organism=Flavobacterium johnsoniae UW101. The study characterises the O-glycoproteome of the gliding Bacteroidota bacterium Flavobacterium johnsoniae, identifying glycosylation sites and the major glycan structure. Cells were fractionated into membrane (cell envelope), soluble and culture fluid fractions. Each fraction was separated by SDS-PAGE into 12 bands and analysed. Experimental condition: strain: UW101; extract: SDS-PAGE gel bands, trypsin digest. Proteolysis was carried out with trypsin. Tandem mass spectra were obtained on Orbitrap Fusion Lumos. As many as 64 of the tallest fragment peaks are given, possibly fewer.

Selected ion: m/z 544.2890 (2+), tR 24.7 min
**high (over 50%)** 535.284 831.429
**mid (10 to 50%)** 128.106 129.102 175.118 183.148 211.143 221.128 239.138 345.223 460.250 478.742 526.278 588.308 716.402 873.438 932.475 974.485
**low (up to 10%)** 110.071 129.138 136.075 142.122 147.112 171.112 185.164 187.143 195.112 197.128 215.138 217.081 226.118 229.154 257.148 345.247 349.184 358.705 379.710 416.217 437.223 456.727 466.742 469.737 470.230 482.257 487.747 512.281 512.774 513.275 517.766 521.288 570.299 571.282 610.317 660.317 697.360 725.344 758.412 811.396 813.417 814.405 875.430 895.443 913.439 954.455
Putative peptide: (ac)-ITDKQDGIR
Posterior probability: 0.90
Competing matches: none found
Formula: C45H78N14O17 | Calculated monoisotopic mass: 1086.5669 Da | Explained intensity: 66% | Cleavages seen: 7 of 8 | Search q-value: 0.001 | Source protein: Periplasmic chaperone PpiD (Fjoh_1415, A5FK18) | Residues: 445-453 | Protein's organism: Flavobacterium johnsoniae
Assigned peaks:
175.12: y1
345.22: y3
460.25: y4
588.31: y5
716.40: y6
358.71: y6^2+
831.43: y7
416.22: y7^2+
932.48: y8
466.74: y8^2+
257.15: b2
570.30: y5-18
571.28: y5-17
813.42: y7-18
814.41: y7-17
239.14: b2-18
482.26: b4-18
610.32: b5-18
725.34: b6-18
895.44: b8-18
128.11: a1
229.15: a2
535.28: precursor-18^2+
171.11: internal GI
217.08: internal TD